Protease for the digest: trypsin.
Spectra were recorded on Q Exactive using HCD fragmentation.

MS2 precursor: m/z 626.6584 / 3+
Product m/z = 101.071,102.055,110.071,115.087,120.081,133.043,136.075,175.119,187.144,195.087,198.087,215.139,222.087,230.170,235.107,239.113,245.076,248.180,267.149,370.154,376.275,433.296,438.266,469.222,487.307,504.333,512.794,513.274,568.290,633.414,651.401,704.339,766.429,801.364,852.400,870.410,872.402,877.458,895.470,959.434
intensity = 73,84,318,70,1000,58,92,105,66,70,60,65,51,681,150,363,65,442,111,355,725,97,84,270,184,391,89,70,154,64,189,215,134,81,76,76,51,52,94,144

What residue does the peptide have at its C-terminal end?
Residue: lysine (K).

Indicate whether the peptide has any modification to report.
Yes. Present: a TMT 6/10/11-plex tag on K14.

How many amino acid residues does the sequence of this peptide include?
Residues: 14.

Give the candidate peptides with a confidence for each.
1. THMVVSNTLEDFQK(+229.16): 99%

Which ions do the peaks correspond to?
y1+ 376.275, y2+ 504.333, y3+ 651.401, y4+ 766.429, y5+ 895.470, b2+ 239.113, b3+ 370.154, b4+ 469.222, b5+ 568.290, b8+ 870.410, y2-NH3+ 487.307, y5-H2O+ 877.458, b8-H2O+ 852.400, TL-CO internal 187.144, TL internal 215.139, ED internal 245.076, immonium Q 101.071, immonium E 102.055, immonium H 110.071, immonium F 120.081, whole tag 230.170

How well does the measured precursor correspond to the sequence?
Compared with the calculated m/z (626.6591), the error amounts to -1.2 ppm.

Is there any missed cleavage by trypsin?
Count: 0.

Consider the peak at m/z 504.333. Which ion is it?
That peak, m/z 504.333, is y2+: the last 2 residues (QK), charge 1+.